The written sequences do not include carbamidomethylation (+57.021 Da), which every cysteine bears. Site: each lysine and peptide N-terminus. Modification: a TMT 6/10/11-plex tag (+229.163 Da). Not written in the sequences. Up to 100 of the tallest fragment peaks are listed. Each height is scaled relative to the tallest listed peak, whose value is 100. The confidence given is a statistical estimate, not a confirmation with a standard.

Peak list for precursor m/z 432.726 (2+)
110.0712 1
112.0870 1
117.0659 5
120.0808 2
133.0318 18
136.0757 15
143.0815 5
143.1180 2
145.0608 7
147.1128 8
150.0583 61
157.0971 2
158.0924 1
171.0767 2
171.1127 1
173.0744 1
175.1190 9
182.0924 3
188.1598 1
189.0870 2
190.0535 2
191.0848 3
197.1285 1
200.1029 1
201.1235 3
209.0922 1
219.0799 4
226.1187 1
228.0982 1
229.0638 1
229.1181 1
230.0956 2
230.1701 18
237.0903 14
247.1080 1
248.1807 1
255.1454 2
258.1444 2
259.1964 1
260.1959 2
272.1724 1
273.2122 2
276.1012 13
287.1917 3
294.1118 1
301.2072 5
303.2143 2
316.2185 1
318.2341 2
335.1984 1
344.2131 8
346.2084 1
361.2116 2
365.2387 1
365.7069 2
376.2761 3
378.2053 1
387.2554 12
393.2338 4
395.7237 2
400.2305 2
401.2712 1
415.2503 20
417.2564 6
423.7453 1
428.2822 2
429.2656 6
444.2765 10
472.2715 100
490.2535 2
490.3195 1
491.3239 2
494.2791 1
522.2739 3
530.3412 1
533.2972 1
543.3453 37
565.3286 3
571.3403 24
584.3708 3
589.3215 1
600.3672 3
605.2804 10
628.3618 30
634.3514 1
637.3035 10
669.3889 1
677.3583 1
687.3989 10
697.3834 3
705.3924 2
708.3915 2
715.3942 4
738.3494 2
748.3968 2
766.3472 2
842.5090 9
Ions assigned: b4 (472.2715), y1 (150.0583), a5 (543.3453), b6 (628.3618), b5 (571.3403), b3 (415.2503), intact tag (230.1701), y2 (237.0903), y3-H2O (276.1012), a3 (387.2554), a4 (444.2765), a7 (687.3989), b2 (344.2131), internal GS (145.0608), internal GS-CO (117.0659), y2-H2O (219.0799), b7 (715.3942), b1 (287.1917), b7-H2O (697.3834), a6 (600.3672), internal GV (157.0971), a2 (316.2185), y3 (294.1118), a1 (259.1964)
Ranked matches:
* GGAGVGSM	confident, 99%
Mods: only the fixed ones
Matched intensity: 66%
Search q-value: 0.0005
Taxon: Homo sapiens
Observed mass: 863.437 Da
Order taken from the database: none

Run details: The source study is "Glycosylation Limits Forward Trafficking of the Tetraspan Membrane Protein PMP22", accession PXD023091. Origin (species): Homo sapiens. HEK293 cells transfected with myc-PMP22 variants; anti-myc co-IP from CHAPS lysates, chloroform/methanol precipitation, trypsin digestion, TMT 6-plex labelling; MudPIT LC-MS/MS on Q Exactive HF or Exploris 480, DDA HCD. Conditions of this sample: strain: HEK293; material: cell lysate; treatment: anti-myc co-immunoprecipitation (PMP22 bait); extract: anti-myc immunoprecipitate; method: TMT 6-plex, MudPIT LC-MS/MS. Digestion protease: trypsin. Precursor fragmentation: HCD.